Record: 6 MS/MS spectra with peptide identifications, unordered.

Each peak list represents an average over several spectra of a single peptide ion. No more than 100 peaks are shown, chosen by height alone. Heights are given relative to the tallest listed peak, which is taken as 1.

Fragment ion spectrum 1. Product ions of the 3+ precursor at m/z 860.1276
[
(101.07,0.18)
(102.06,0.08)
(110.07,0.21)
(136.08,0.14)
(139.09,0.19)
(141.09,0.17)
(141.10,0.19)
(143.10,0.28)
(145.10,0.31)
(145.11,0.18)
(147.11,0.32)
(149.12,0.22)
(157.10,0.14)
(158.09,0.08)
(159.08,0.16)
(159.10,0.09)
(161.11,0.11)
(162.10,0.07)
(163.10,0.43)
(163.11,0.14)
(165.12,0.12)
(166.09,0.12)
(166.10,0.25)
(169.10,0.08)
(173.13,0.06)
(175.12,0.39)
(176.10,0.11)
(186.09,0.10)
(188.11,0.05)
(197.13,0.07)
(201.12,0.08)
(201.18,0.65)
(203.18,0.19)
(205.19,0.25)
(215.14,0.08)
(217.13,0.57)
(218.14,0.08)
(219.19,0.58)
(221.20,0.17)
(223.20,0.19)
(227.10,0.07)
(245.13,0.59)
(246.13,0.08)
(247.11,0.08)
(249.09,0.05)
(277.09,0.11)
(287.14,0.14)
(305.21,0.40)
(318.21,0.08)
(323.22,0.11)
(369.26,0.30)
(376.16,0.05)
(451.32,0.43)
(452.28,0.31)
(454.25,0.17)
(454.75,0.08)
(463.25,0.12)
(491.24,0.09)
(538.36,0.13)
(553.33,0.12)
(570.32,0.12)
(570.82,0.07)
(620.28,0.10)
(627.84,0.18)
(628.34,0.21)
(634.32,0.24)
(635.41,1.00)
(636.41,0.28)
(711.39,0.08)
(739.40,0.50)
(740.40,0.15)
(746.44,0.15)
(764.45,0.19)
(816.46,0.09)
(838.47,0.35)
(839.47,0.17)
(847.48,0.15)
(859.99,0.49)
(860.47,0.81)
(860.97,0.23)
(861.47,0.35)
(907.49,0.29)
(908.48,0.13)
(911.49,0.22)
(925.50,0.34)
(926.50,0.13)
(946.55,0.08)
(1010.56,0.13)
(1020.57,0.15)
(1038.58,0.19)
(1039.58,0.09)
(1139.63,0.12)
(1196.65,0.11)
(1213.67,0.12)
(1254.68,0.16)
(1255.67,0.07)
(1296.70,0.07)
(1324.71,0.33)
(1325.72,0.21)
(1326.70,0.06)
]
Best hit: [+304.2054]-FTGEVSLTGQPFVM[+15.9949]EPSK[+304.2054], 99%
Fragment ions: Imm-Q = 101.07 | Imm-E = 102.06 | internal TGQ = 287.14 | intact tag = 305.21 | y3²⁺ = 318.21 | internal VM[+15.9949]E = 376.16 | y1 = 451.32 | internal PFVM[+15.9949] = 491.24 | y2 = 538.36 | b2 = 553.33 | internal PFVM[+15.9949]E = 620.28 | y8²⁺ = 627.84 | y8²⁺+i = 628.34 | y3 = 635.41 | y3+i = 636.41 | a4 = 711.39 | b4 = 739.40 | b4+i = 740.40 | y4-H2O = 746.44 | y4 = 764.45 | b5 = 838.47 | b5+i = 839.47 | y5-CH4SO = 847.48 | b6-H2O = 907.49 | b6-H2O+i = 908.48 | y5 = 911.49 | b6 = 925.50 | b6+i = 926.50 | y6-CH4SO = 946.55 | b7-H2O = 1020.57 | b7 = 1038.58 | b7+i = 1039.58 | b8 = 1139.63 | b9 = 1196.65 | y8 = 1254.68 | y8+i = 1255.67 | b10 = 1324.71 | b10+i = 1325.72 | b10+2i = 1326.70

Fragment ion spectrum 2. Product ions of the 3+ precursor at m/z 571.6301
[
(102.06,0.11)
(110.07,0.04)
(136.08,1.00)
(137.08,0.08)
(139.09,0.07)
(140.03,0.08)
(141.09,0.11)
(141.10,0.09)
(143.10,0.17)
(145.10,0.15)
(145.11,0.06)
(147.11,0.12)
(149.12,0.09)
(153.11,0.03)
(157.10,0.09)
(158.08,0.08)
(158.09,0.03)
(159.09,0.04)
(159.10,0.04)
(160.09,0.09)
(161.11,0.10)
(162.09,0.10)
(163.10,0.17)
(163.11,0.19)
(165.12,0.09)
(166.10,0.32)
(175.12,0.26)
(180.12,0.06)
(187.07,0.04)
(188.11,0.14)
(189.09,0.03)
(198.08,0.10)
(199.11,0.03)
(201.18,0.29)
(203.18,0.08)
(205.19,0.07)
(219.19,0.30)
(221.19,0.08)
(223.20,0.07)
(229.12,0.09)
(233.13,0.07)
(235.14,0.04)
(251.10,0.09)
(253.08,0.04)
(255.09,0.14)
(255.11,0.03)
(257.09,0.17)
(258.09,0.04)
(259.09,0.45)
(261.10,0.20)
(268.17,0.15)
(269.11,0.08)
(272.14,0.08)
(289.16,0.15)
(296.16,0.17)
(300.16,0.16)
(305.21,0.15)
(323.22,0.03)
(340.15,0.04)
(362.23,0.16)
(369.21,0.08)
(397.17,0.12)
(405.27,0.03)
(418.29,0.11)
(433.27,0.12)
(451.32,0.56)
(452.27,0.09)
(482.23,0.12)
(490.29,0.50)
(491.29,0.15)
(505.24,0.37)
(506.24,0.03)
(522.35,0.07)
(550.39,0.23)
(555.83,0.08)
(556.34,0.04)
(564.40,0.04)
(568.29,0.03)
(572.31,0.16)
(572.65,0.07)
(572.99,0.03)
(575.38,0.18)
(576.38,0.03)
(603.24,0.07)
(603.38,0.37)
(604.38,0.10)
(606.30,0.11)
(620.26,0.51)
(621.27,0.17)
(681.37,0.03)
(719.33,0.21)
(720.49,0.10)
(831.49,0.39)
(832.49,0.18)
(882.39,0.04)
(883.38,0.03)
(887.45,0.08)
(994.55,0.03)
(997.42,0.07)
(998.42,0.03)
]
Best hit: [+304.2054]-GAGLLDYVN[+0.9840]SENR, 99%
Fragment ions: Imm-E = 102.06 | Imm-Y = 136.08 | Imm-Y+i = 137.08 | y1-NH3 = 158.09 | y1 = 175.12 | y2-NH3 = 272.14 | y2 = 289.16 | intact tag = 305.21 | b1 = 362.23 | a2 = 405.27 | b2 = 433.27 | b3 = 490.29 | b3+i = 491.29 | y4 = 505.24 | y4+i = 506.24 | a4 = 575.38 | a4+i = 576.38 | y5-NH3 = 603.24 | b4 = 603.38 | b4+i = 604.38 | y5 = 620.26 | y5+i = 621.27 | y6 = 719.33 | b6 = 831.49 | b6+i = 832.49 | y7 = 882.39 | y7+i = 883.38 | b7 = 994.55 | y8 = 997.42 | y8+i = 998.42

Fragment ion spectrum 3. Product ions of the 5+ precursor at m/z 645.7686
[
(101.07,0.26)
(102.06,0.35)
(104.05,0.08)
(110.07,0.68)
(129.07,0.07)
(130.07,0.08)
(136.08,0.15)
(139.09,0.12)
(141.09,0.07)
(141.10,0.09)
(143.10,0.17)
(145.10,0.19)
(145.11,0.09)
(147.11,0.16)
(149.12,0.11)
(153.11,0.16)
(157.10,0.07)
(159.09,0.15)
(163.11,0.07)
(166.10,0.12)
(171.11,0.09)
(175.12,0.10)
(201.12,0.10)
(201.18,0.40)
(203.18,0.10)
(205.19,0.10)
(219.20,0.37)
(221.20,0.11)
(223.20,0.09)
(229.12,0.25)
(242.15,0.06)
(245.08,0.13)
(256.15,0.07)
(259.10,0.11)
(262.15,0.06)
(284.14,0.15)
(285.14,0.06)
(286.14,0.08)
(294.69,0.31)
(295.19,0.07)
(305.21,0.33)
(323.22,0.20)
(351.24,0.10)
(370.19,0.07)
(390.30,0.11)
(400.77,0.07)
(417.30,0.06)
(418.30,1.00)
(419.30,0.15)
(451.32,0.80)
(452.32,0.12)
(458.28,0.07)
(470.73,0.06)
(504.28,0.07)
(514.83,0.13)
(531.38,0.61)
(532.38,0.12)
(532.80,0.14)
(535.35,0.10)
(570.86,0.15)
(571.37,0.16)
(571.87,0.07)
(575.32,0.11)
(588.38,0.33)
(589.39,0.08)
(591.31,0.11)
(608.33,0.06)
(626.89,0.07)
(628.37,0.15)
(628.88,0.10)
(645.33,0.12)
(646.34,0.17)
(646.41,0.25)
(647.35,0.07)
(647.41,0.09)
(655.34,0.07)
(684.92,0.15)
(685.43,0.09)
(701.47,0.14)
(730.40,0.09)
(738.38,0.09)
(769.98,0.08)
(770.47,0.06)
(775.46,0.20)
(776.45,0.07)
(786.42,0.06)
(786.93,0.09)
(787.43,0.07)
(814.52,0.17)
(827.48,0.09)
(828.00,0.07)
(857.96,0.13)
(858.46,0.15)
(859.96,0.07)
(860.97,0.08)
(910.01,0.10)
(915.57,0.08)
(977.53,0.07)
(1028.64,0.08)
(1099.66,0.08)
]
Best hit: [+304.2054]-ILDEPTTGLHFADIQQLLDVLHK[+304.2054], 99%
Fragment ions: Imm-Q = 101.07 | Imm-E = 102.06 | Imm-H = 110.07 | y2²⁺ = 294.69 | y2²⁺+i = 295.19 | intact tag = 305.21 | y3²⁺ = 351.24 | a1 = 390.30 | y4²⁺ = 400.77 | b1 = 418.30 | b1+i = 419.30 | y1 = 451.32 | y1+i = 452.32 | y5²⁺ = 458.28 | y6²⁺ = 514.83 | b2 = 531.38 | b2+i = 532.38 | y7²⁺ = 571.37 | y7²⁺+i = 571.87 | y2 = 588.38 | y2+i = 589.39 | y8-NH3²⁺ = 626.89 | y3 = 701.47 | b4 = 775.46 | b4+i = 776.45 | b13²⁺ = 857.96 | b13²⁺+i = 858.46 | y5 = 915.57 | y6 = 1028.64

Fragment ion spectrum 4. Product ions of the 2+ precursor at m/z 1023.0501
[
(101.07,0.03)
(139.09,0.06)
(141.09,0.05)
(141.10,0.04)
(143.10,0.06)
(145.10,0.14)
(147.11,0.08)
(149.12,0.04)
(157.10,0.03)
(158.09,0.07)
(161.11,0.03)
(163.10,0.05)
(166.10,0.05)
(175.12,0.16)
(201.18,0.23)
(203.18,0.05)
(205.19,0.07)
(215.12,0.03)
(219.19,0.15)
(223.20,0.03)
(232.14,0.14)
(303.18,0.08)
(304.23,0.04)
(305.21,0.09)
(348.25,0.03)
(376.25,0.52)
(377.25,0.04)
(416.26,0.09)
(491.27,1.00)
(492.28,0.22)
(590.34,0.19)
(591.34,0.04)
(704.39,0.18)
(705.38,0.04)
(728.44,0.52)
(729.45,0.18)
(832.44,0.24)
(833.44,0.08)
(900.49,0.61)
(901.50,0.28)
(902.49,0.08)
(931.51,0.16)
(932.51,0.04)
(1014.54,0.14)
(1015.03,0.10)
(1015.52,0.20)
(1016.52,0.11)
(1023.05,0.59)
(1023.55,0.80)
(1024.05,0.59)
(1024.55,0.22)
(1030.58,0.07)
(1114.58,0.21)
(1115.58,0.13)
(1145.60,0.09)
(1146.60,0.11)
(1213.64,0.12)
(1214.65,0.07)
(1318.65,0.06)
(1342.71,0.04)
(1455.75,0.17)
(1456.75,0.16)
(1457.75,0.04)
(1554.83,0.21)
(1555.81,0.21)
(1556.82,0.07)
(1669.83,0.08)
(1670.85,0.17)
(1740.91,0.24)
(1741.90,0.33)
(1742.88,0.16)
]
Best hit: [+304.2054]-ADVNQVVDGDALQLAGR, 99%
Fragment ions: Imm-Q = 101.07 | y1-NH3 = 158.09 | y1 = 175.12 | y2-NH3 = 215.12 | y2 = 232.14 | y3 = 303.18 | intact tag = 305.21 | a1 = 348.25 | b1 = 376.25 | b1+i = 377.25 | y4 = 416.26 | b2 = 491.27 | b2+i = 492.28 | b3 = 590.34 | b3+i = 591.34 | b4 = 704.39 | b4+i = 705.38 | y7 = 728.44 | y7+i = 729.45 | b5 = 832.44 | b5+i = 833.44 | y9 = 900.49 | y9+i = 901.50 | y9+2i = 902.49 | b6 = 931.51 | b6+i = 932.51 | precursor-NH3²⁺ = 1014.54 | precursor-NH3²⁺+i = 1015.03 | y10 = 1015.52 | y10+i = 1016.52 | precursor²⁺ = 1023.05 | precursor²⁺+i = 1023.55 | precursor²⁺+2i = 1024.05 | precursor²⁺+3i = 1024.55 | b7 = 1030.58 | y11 = 1114.58 | y11+i = 1115.58 | b8 = 1145.60 | b8+i = 1146.60 | y12 = 1213.64 | y12+i = 1214.65 | y14 = 1455.75 | y14+i = 1456.75 | y14+2i = 1457.75 | y15 = 1554.83 | y16 = 1669.83 | y16+i = 1670.85

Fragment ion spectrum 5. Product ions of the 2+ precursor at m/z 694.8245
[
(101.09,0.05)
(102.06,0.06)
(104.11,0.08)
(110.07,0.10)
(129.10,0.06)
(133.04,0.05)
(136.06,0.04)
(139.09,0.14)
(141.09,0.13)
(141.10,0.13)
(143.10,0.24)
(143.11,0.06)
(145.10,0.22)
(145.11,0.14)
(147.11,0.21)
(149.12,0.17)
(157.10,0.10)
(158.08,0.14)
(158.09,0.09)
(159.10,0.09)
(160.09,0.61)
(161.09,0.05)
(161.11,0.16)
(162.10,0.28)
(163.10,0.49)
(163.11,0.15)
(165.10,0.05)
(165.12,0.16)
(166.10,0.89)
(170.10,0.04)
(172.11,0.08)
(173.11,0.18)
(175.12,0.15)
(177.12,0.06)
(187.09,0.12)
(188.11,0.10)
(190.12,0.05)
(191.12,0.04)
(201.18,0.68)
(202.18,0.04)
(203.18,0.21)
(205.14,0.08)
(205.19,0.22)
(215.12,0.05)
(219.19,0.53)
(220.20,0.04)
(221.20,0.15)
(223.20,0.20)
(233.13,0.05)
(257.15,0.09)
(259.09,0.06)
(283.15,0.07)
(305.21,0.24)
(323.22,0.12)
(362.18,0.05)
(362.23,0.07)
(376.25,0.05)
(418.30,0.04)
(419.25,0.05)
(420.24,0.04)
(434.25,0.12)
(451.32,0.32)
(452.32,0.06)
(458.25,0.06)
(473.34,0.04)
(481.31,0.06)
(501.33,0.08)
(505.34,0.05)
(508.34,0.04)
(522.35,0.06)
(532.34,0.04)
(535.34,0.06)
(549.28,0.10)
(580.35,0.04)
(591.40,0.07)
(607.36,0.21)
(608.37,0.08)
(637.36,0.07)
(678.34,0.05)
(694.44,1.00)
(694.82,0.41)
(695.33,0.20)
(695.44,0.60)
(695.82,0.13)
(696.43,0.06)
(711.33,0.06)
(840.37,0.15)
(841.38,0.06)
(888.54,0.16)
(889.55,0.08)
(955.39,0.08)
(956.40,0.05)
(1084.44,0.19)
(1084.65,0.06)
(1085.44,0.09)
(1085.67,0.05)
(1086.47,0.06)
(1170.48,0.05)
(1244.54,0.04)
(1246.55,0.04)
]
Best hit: [+304.2054]-EN[+0.9840]EATC[+57.0215]FGR, 90%
Fragment ions: Imm-E = 102.06 | Imm-C(cam) = 133.04 | y1-NH3 = 158.09 | y1 = 175.12 | y2-NH3 = 215.12 | intact tag = 305.21 | y3-NH3 = 362.18 | b1 = 434.25 | b2 = 549.28 | b3 = 678.34 | precursor²⁺ = 694.82 | precursor²⁺+i = 695.33 | y6 = 711.33 | y7 = 840.37 | y7+i = 841.38 | y8 = 955.39 | y8+i = 956.40

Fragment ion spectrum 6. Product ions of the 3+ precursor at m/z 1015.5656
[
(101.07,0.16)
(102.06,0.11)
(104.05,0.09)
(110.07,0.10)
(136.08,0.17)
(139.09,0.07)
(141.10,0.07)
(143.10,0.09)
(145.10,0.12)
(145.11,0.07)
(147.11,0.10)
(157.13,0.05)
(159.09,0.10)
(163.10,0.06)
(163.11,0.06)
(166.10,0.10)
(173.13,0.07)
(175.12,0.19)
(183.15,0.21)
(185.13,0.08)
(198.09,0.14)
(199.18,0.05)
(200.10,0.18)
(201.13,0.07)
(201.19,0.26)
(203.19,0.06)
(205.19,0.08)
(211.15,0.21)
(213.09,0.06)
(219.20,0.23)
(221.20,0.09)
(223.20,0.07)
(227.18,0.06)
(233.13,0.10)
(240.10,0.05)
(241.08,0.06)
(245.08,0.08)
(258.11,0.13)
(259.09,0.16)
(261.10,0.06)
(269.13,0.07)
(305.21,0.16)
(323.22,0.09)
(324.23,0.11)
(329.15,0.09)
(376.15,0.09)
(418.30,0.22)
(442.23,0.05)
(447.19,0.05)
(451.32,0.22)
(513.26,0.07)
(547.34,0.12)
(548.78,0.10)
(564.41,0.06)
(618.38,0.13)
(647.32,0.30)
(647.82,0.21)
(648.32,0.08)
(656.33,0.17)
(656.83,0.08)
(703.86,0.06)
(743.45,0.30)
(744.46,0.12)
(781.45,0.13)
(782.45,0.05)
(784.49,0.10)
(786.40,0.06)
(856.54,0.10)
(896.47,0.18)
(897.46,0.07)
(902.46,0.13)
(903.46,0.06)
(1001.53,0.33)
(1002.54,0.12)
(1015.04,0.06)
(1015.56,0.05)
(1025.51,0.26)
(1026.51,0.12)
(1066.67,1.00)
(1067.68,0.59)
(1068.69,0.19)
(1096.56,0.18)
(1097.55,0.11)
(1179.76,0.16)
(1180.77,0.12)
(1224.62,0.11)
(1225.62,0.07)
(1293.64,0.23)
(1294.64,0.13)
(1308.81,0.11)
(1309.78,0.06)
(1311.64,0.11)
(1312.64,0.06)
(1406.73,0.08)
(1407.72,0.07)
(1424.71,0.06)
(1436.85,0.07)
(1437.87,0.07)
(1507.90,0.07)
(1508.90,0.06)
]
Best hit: [+304.2054]-IEAYDEAQSILAQELPILPLASSLR, 99%
Fragment ions: Imm-Q = 101.07 | Imm-E = 102.06 | Imm-Y = 136.08 | y1 = 175.12 | intact tag = 305.21 | internal LPI = 324.23 | internal EAQ = 329.15 | b1 = 418.30 | internal LAQE = 442.23 | b2 = 547.34 | b3 = 618.38 | y7 = 743.45 | y7+i = 744.46 | b4 = 781.45 | b4+i = 782.45 | y8 = 856.54 | b5 = 896.47 | b5+i = 897.46 | precursor³⁺ = 1015.56 | b6 = 1025.51 | b6+i = 1026.51 | y10 = 1066.67 | y10+i = 1067.68 | y10+2i = 1068.69 | b7 = 1096.56 | b7+i = 1097.55 | y11 = 1179.76 | y11+i = 1180.77 | b8 = 1224.62 | b8+i = 1225.62 | b9-H2O = 1293.64 | b9-H2O+i = 1294.64 | y12 = 1308.81 | b9 = 1311.64 | b9+i = 1312.64 | b10-H2O = 1406.73 | b10-H2O+i = 1407.72 | b10 = 1424.71 | y13 = 1436.85 | y13+i = 1437.87 | y14 = 1507.90 | y14+i = 1508.90

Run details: The specimen is from Escherichia coli. The method of fragmentation was HCD.